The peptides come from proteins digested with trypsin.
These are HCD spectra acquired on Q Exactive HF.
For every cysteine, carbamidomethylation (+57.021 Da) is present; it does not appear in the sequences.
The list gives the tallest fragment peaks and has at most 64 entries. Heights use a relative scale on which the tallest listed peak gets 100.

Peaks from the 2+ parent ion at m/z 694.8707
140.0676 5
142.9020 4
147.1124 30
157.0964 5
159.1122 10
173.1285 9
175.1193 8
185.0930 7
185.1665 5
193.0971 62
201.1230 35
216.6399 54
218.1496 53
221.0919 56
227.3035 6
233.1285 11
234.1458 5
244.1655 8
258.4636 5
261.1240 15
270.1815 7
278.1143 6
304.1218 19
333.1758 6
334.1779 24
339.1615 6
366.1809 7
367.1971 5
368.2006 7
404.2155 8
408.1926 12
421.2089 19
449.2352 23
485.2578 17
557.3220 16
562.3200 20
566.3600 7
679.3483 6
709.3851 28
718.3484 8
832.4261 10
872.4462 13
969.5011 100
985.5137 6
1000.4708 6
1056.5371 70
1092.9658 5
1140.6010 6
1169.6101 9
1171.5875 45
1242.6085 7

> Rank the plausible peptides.
VGLMRPPAYADAK
Match probability: 0.99

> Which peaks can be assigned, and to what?
147.1124 [y1+] | 157.0964 [b2+] | 201.1230 [y2-NH3+] | 218.1496 [y2+] | 270.1815 [b3+] | 333.1758 [y3+] | 404.2155 [y4+] | 408.1926 [y8-NH3++] | 557.3220 [b5+] | 718.3484 [y7-NH3+] | 832.4261 [y8+] | 985.5137 [b9+] | 1171.5875 [b11+] | 1242.6085 [b12+]